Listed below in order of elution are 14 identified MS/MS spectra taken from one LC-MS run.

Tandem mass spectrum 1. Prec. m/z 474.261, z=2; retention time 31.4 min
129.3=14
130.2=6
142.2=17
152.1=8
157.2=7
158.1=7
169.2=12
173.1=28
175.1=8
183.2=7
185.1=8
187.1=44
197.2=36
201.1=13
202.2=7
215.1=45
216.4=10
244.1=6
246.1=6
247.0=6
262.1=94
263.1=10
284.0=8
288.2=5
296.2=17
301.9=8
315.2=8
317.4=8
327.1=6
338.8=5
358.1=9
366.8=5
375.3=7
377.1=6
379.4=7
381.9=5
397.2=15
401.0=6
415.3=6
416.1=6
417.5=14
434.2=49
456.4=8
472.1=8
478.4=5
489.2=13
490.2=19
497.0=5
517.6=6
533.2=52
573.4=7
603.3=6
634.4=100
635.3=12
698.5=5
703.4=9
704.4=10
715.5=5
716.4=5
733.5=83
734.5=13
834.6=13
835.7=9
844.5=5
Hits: {"LTVTVGDSR": "secure, 99%"}
Chemical formula: C39H70N12O15
Monoisotopic mass: 946.5084 Da
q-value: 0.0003
Neutral mass: 946.507 Da
Annotated peaks:
  157.2 y_1-18
  158.1 y_1-17
  175.1 y_1
  187.1 a_2
  197.2 b_2-18
  215.1 b_2
  244.1 y_2-18
  262.1 y_2
  296.2 b_3-18
  377.1 y_3
  397.2 b_4-18
  415.3 b_4
  416.1 y_4-18
  434.2 y_4
  533.2 y_5
  634.4 y_6
  635.3 y_6 13C
  715.5 y_7-18
  733.5 y_7
  734.5 y_7 13C
  834.6 y_8
  835.7 y_8 13C

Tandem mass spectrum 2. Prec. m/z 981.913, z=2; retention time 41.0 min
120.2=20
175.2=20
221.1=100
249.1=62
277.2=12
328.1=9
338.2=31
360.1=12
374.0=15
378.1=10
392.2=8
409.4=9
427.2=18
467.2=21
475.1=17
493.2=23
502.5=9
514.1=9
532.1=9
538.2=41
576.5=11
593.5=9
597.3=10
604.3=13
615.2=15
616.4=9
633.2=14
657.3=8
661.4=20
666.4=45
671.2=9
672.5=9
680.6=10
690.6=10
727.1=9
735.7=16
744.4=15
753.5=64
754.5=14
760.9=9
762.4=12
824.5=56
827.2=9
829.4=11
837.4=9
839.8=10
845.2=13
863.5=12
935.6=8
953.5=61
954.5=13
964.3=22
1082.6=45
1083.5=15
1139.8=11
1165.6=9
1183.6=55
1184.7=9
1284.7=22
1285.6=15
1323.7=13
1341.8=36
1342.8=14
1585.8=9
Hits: {"TFEDEGTTEEASQAEYR": "secure, 99%"}
Chemical formula: C81H119N21O36
Monoisotopic mass: 1961.8127 Da
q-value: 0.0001
Source protein: Trigger factor (tig, A9W5F4)
Species: Methylorubrum extorquens
Neutral mass: 1961.811 Da
Annotated peaks:
  120.2 imm. F
  175.2 y_1
  221.1 a_2
  249.1 b_2
  338.2 y_2
  378.1 b_3
  467.2 y_3
  493.2 b_4
  538.2 y_4
  604.3 b_5-18
  661.4 b_6-18
  666.4 y_5
  727.1 y_13-18^2
  753.5 y_6
  754.5 y_6 13C
  762.4 b_7-18
  824.5 y_7
  863.5 b_8-18
  953.5 y_8
  954.5 y_8 13C
  1082.6 y_9
  1083.5 y_9 13C
  1165.6 y_10-18
  1183.6 y_10
  1184.7 y_10 13C
  1284.7 y_11
  1285.6 y_11 13C
  1323.7 y_12-18
  1341.8 y_12
  1342.8 y_12 13C
  1585.8 y_14

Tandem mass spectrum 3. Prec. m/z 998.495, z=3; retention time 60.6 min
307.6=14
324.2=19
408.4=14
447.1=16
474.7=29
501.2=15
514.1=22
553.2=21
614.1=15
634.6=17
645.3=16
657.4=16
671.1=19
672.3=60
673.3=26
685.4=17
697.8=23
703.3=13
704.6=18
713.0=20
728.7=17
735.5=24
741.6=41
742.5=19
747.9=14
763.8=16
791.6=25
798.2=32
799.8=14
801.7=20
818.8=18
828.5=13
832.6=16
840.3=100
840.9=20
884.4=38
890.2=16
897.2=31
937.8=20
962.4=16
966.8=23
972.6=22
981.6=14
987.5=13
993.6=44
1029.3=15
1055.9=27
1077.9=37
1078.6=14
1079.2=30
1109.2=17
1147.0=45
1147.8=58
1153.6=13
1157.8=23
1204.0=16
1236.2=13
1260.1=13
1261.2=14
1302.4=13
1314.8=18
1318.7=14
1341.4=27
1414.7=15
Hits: {"GMTGEILHVDAGYHVVGMKNPDAPDITR": "probable, 90%"}
Chemical formula: C129H205N37O41S2
Monoisotopic mass: 2992.4535 Da
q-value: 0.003
Source protein: Enoyl-[acyl-carrier-protein] reductase [NADH] (Mchl_4661, B7KQ42)
Species: Methylorubrum extorquens
Neutral mass: 2992.463 Da
Annotated peaks:
  672.3 y_6
  673.3 y_6 13C
  741.6 b_14^2
  840.3 b_16^2 or y_23^3
  884.4 y_8
  1055.9 b_20^2
  1077.9 y_20^2
  1147.0 y_21^2
  1260.1 y_23^2
  1314.8 y_12

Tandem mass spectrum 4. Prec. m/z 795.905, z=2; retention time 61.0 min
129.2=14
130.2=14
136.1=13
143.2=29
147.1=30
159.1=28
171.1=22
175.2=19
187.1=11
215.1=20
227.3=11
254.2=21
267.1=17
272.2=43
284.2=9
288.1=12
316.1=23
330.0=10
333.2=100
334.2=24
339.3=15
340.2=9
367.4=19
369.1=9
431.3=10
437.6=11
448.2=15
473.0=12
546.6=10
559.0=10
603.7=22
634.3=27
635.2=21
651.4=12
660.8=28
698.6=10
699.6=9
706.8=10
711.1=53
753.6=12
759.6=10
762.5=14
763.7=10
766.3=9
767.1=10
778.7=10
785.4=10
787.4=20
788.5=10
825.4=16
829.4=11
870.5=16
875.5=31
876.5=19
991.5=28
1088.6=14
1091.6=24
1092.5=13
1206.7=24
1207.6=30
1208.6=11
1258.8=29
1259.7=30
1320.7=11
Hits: {"GLTLDTDLKADDWK": "secure, 99%"}
Chemical formula: C70H111N17O25
Monoisotopic mass: 1589.7937 Da
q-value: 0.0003
Neutral mass: 1589.795 Da
Annotated peaks:
  129.2 y_1-18
  130.2 y_1-17
  143.2 a_2
  147.1 y_1
  159.1 imm. W
  171.1 b_2
  254.2 b_3-18
  272.2 b_3
  333.2 y_2
  367.4 b_4-18
  448.2 y_3
  546.6 y_9^2
  634.3 y_5
  711.1 y_12^2
  762.5 y_6
  829.4 b_8
  875.5 y_7
  876.5 y_7 13C
  1091.6 y_9
  1092.5 y_9 13C
  1206.7 y_10
  1258.8 b_12

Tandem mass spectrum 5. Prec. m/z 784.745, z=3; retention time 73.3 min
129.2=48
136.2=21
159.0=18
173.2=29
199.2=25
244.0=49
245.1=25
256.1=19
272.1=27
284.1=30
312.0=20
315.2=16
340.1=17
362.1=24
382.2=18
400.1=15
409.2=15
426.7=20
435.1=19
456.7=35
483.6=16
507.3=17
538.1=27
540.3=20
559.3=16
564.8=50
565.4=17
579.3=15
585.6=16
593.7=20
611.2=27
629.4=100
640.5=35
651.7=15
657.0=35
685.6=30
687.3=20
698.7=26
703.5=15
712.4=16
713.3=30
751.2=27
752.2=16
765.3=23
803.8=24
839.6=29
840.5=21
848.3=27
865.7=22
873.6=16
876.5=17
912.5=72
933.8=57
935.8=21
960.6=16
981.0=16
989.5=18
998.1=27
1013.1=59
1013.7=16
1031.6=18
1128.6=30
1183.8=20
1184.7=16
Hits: {"EDIENGAQALKGITPWPAVGSAK": "secure, 99%"}
Chemical formula: C104H166N28O34
Monoisotopic mass: 2351.2121 Da
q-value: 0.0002
Source protein: Inositol-3-phosphate synthase (BK022_13930, A0A1S1P4I2)
Species: Methylorubrum extorquens
Neutral mass: 2351.213 Da
Annotated peaks:
  129.2 y_1-18
  159.0 imm. W
  315.2 y_7^2
  340.1 b_3-18
  362.1 y_4
  456.7 y_9^2
  507.3 y_10^2
  585.6 b_11^2
  629.4 y_7
  713.3 y_14^2
  848.3 y_17^2
  876.5 y_18^2
  912.5 y_9
  933.8 y_19^2
  998.1 y_20^2
  1183.8 y_12
  1184.7 y_12 13C

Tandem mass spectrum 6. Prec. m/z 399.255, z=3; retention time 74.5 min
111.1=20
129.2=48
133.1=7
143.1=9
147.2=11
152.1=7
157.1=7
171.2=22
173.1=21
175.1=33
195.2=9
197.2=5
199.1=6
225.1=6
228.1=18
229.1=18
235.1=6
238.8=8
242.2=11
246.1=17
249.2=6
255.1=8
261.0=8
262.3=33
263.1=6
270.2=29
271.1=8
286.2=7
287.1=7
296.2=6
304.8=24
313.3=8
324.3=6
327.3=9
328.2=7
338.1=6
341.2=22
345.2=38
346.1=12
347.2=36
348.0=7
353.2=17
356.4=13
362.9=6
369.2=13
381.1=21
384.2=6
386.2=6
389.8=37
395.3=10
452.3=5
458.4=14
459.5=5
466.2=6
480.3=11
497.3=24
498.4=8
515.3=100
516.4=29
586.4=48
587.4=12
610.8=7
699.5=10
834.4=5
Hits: {"IGVVQIAGLVAR": "secure, 99%"}
Chemical formula: C54H98N16O14
Monoisotopic mass: 1194.7448 Da
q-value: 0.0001
Source protein: Phosphatidylserine decarboxylase proenzyme (psd, A0AAX3WEI2)
Species: Methylorubrum extorquens
Neutral mass: 1194.743 Da
Annotated peaks:
  143.1 a_2
  157.1 y_1-18
  171.2 b_2
  173.1 y_3^2
  175.1 y_1
  242.2 a_3
  246.1 y_2
  270.2 b_3
  327.3 y_3-18
  345.2 y_3
  369.2 b_4
  458.4 y_4
  459.5 y_4 13C
  480.3 b_5-17
  497.3 b_5
  498.4 b_5 13C
  515.3 y_5
  516.4 y_5 13C
  586.4 y_6
  587.4 y_6 13C
  699.5 y_7

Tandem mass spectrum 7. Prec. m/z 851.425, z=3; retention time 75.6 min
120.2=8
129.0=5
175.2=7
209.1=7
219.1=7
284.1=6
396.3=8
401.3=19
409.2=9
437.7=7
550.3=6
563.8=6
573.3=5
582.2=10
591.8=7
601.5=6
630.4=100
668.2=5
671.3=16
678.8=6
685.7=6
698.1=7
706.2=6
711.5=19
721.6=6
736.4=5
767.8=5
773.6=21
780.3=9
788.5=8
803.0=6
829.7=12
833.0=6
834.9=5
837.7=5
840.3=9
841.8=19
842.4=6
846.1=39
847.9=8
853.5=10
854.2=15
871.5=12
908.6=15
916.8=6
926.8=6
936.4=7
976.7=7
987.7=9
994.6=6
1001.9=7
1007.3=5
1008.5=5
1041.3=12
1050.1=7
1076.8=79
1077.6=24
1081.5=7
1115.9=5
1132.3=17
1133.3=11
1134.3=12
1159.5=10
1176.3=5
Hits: {"FAAFIDRADREEMEAVQGDLLR": "secure, 99%"}
Chemical formula: C110H174N32O36S
Monoisotopic mass: 2551.2489 Da
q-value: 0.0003
Neutral mass: 2551.253 Da
Annotated peaks:
  120.2 imm. F
  175.2 y_1
  219.1 b_2
  401.3 y_3
  409.2 a_4
  550.3 b_5
  573.3 y_5
  582.2 b_10^2
  630.4 y_16^3 or y_11^2
  711.5 b_12^2
  773.6 y_13^2
  841.8 b_14^2
  853.5 y_8-18
  871.5 y_8
  1001.9 y_17^2
  1007.3 b_9
  1076.8 b_19^2
  1132.3 y_19^2

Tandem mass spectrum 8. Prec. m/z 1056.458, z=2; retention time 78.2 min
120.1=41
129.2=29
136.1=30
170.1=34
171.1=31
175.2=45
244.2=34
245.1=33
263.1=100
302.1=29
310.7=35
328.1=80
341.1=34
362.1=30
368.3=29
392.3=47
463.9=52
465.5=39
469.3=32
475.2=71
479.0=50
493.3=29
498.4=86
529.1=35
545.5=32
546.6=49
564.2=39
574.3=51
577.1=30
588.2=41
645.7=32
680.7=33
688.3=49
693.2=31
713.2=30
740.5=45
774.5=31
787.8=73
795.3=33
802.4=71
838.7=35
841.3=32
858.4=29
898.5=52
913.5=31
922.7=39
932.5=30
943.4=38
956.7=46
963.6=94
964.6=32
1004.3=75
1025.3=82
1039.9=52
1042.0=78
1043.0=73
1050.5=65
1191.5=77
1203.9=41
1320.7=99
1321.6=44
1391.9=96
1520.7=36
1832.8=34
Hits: {"FDETVEAEDLC[Carbamidomethyl]DAEELAR": "secure, 99%"}
Chemical formula: C87H134N22O37S
Monoisotopic mass: 2110.9001 Da
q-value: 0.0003
Neutral mass: 2110.901 Da
Annotated peaks:
  175.2 y_1
  263.1 b_2
  392.3 b_3
  475.2 b_4-18
  493.3 b_4
  688.3 y_6
  774.5 b_7-18
  963.6 y_8
  964.6 y_8 13C
  1191.5 y_10
  1320.7 y_11
  1321.6 y_11 13C
  1391.9 y_12
  1520.7 y_13

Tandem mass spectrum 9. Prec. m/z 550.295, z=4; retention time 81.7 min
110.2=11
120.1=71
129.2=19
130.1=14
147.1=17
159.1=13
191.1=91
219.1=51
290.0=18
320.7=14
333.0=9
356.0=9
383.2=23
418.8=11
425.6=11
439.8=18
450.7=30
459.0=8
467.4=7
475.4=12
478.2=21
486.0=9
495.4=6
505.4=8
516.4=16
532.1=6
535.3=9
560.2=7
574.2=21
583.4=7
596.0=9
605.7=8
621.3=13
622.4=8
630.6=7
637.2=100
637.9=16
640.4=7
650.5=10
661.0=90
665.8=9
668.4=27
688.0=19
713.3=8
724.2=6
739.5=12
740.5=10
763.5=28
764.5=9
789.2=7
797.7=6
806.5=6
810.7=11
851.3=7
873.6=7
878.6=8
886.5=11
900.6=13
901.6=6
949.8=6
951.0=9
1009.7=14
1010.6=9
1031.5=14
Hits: {"AFAPGRLPFPLMHIDTTWK": "secure, 99%"}
Chemical formula: C105H156N26O24S
Monoisotopic mass: 2197.1507 Da
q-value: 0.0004
Source protein: Sulfate adenylyltransferase subunit 2 (cysD, A9W4X2)
Species: Methylorubrum extorquens
Neutral mass: 2197.151 Da
Annotated peaks:
  120.1 imm. F
  147.1 y_1
  159.1 imm. W
  191.1 a_2
  219.1 b_2
  290.0 b_3
  333.0 y_2
  450.7 y_7^2
  516.4 y_8^2
  535.3 y_4
  583.4 b_6-17
  621.3 y_10^2
  637.2 y_16^3
  661.0 y_17^3
  713.3 b_7
  763.5 y_6
  764.5 y_6 13C
  900.6 y_7
  901.6 y_7 13C
  1031.5 y_8

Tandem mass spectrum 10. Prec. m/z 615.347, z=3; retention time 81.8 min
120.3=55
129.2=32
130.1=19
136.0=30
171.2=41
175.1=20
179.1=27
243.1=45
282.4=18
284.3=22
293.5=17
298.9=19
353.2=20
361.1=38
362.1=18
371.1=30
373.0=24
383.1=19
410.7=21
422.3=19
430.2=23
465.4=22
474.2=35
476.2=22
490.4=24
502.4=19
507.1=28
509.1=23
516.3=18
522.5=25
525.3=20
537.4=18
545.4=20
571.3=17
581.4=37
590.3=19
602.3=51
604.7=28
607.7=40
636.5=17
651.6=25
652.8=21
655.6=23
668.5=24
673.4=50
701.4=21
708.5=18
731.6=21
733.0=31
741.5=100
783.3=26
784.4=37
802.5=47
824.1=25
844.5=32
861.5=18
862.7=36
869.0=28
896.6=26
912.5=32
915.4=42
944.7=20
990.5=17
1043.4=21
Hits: {"VVDKFVLQLEAQLADR": "secure, 99%"}
Chemical formula: C83H138N22O25
Monoisotopic mass: 1843.0203 Da
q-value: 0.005
Source protein: ATP-dependent Clp protease ATP-binding subunit ClpA (clpA, A0A1S1P5W2)
Species: Methylorubrum extorquens
Neutral mass: 1843.019 Da
Annotated peaks:
  120.3 imm. F
  171.2 a_2
  175.1 y_1
  361.1 y_3
  465.4 b_8^2
  474.2 y_4
  522.5 y_9^2
  571.3 b_5-18
  602.3 y_5
  673.4 y_6
  802.5 y_7
  915.4 y_8
  1043.4 y_9

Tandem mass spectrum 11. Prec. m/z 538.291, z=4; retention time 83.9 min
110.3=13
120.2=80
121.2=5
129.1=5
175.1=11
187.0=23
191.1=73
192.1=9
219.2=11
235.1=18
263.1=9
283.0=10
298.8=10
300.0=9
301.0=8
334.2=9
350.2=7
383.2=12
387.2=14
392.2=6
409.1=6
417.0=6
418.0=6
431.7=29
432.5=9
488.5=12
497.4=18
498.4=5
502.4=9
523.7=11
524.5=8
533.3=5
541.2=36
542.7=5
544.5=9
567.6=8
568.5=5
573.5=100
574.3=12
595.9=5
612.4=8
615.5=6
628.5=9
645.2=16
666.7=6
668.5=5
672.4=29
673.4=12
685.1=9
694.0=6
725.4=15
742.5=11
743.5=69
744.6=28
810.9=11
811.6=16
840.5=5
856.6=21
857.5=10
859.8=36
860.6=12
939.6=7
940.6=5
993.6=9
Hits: {"AFDVPHDLYVHIAGIDIVR": "secure, 99%"}
Chemical formula: C100H152N26O27
Monoisotopic mass: 2149.1320 Da
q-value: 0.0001
Source protein: Circularly permuted type 2 ATP-grasp protein (BK022_10335, A0A1S1P613)
Species: Methylorubrum extorquens
Neutral mass: 2149.135 Da
Annotated peaks:
  120.2 imm. F
  175.1 y_1
  191.1 a_2
  219.2 b_2
  334.2 b_3
  387.2 y_3
  488.5 y_9-18^2
  497.4 y_9^2
  502.4 y_4
  541.2 y_14^3
  573.5 y_15^3
  615.5 y_5
  628.5 y_11^2
  672.4 y_6
  673.4 y_6 13C
  685.1 y_12^2
  694.0 y_18^3
  725.4 y_7-18
  742.5 y_13^2
  743.5 y_7
  744.6 y_7 13C
  810.9 y_14^2
  856.6 y_8
  857.5 y_8 13C
  859.8 y_15^2
  993.6 y_9

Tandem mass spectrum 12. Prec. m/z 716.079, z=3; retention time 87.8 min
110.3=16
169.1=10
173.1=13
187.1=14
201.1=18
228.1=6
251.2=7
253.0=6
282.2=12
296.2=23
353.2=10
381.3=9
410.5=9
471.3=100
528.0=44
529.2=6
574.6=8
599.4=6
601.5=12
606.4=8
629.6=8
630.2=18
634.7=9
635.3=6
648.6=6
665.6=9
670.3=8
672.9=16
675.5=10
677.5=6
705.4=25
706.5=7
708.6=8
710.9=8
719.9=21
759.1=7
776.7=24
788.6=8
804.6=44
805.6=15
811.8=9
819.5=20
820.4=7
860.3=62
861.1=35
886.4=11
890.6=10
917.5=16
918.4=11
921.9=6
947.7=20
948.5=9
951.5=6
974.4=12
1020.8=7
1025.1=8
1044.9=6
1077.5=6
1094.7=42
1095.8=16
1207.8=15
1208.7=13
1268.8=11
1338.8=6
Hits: {"VTINPAIVAGVSHVIGSVEVGK": "probable, 90%"}
Chemical formula: C96H164N26O29
Monoisotopic mass: 2145.2158 Da
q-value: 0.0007
Source protein: Urease subunit alpha (ureC, A0A1S1P8W5)
Species: Methylorubrum extorquens
Neutral mass: 2145.215 Da
Annotated peaks:
  110.3 imm. H
  173.1 a_2
  187.1 y_2-17
  201.1 b_2
  296.2 b_3-18
  630.2 b_13^2
  634.7 y_13^2
  670.3 y_14^2
  675.5 y_7
  788.6 y_8
  811.8 y_17^2
  860.3 y_18^2
  917.5 y_19^2
  1338.8 y_14

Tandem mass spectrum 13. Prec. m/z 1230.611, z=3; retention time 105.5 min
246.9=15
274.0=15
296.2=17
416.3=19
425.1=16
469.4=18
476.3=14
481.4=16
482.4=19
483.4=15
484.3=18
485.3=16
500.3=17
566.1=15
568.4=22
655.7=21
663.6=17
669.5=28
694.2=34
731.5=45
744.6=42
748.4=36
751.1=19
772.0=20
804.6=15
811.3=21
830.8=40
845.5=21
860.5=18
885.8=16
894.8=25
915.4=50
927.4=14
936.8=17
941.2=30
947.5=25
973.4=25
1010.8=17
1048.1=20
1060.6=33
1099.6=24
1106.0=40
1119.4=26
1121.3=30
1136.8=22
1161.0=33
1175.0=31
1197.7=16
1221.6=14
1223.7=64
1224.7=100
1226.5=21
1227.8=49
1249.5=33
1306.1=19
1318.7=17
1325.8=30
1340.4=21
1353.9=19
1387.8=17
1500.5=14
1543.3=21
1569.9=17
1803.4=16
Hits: {"TREEMAAALDANILC[Carbamidomethyl]FNVESEPELAALSEVAVAR": "probable, 90%"}
Chemical formula: C157H257N43O55S2
Monoisotopic mass: 3688.8077 Da
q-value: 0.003
Source protein: Diaminopimelate decarboxylase (lysA, A0A1S1NZ40)
Species: Methylorubrum extorquens
Neutral mass: 3688.811 Da
Annotated peaks:
  416.3 y_4
  663.6 y_13^2
  694.2 b_13^2
  731.5 y_7
  830.8 b_15^2
  860.5 b_8
  885.8 y_17^2
  915.4 y_9
  973.4 b_9
  1010.8 b_18^2
  1099.6 y_11
  1224.7 precursor-18^3
  1325.8 y_13

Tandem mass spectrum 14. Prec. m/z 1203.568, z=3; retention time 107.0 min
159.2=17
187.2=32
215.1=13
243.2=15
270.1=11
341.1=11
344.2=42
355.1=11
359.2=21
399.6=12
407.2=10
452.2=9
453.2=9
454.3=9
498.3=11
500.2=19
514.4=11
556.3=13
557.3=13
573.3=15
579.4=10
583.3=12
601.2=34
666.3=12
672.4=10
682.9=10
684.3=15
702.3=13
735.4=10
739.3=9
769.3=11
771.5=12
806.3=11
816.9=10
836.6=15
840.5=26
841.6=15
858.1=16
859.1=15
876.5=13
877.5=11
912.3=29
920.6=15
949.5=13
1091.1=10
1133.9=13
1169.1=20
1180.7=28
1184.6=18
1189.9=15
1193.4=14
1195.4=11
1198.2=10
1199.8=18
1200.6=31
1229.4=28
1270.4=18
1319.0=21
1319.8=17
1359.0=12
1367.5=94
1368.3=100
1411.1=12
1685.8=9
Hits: {"TLEWATSSPPPDYNFAFTPVVHSLDAWWDMK": "probable, 90%"}
Chemical formula: C170H234N38O48S
Monoisotopic mass: 3607.6758 Da
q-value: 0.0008
Source protein: Cytochrome o ubiquinol oxidase subunit I (cyoB, A0A1S1PAY9)
Species: Methylorubrum extorquens
Neutral mass: 3607.682 Da
Annotated peaks:
  159.2 imm. W
  187.2 a_2
  215.1 b_2
  344.2 b_3
  573.3 a_5
  579.4 y_4
  583.3 b_5-18
  601.2 b_5
  684.3 b_6-18 or y_17^3
  702.3 b_6
  876.5 b_8
  1229.4 b_22^2
  1270.4 y_21^2
  1319.0 y_22^2
  1367.5 y_23^2
  1411.1 y_24^2

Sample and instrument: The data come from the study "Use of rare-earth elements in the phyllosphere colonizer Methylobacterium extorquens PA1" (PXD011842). Sample: Methylorubrum extorquens PA1. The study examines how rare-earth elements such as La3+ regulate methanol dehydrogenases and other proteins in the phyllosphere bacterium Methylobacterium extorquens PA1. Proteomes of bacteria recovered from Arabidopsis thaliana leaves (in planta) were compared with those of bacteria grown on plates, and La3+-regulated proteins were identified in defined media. The sample: strain: PA1; material: bacterial cells. Enzymatic digestion was performed using trypsin. Mass spectrometer: Orbitrap Fusion. Fragmentation method: HCD. Expect fragment mass errors of up to 0.5 m/z.